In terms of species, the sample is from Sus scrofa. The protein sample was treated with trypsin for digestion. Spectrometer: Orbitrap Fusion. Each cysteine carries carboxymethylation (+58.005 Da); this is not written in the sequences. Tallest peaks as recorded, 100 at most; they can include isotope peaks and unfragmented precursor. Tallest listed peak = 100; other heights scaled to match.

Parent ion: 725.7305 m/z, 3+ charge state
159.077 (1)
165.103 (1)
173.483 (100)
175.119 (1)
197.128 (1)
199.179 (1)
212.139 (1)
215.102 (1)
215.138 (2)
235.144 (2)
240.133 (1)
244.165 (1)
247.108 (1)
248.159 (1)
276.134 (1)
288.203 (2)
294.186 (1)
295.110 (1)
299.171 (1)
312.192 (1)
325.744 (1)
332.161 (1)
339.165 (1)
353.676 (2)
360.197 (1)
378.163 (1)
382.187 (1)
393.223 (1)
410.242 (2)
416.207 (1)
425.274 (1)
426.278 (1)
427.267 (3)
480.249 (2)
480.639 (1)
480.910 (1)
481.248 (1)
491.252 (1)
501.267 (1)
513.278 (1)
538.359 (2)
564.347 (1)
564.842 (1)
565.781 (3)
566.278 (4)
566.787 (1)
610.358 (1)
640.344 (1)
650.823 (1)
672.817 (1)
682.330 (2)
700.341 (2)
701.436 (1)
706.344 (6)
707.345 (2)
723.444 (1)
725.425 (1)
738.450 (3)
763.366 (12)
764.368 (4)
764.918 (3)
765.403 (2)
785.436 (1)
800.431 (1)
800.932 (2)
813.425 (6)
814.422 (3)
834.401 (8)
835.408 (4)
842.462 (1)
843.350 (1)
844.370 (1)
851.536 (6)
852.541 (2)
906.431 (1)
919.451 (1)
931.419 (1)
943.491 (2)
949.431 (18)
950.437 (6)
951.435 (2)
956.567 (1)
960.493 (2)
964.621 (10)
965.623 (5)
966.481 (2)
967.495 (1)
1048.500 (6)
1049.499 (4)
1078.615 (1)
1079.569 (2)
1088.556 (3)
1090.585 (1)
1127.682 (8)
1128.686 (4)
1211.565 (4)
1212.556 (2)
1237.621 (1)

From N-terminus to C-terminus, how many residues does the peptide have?
Peptide length = 20 residues.

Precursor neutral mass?
First m/z − 1.00728, then × 3: 2174.170 Da.

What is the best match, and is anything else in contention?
{"KIGQPTLLLYVDAGPETMTK": 0.99}

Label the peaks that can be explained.
248.159,y2
480.249,y4
706.344,y6
353.676,y6++
763.366,y7
382.187,y7++
834.401,y8
949.431,y9
1048.500,y10
1211.565,y11
427.267,b4
738.450,b7
851.536,b8
964.621,b9
1127.682,b10
564.347,b10++
931.419,y9-H2O
410.242,b4-NH3
299.171,int(IGQ)
312.192,int(PTL)
425.274,int(PTLL)
491.252,int(LYVD)
538.359,int(PTLLL)
481.248,y4 isotope
707.345,y6 isotope
764.368,y7 isotope
835.408,y8 isotope
852.541,b8 isotope
950.437,y9 isotope
951.435,y9 2nd isotope
965.623,b9 isotope
1049.499,y10 isotope
1128.686,b10 isotope

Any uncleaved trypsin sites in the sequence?
Total missed: 1 (after K1).

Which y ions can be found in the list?
y2, y4, y6, y7, y8, y9, y10 and y11.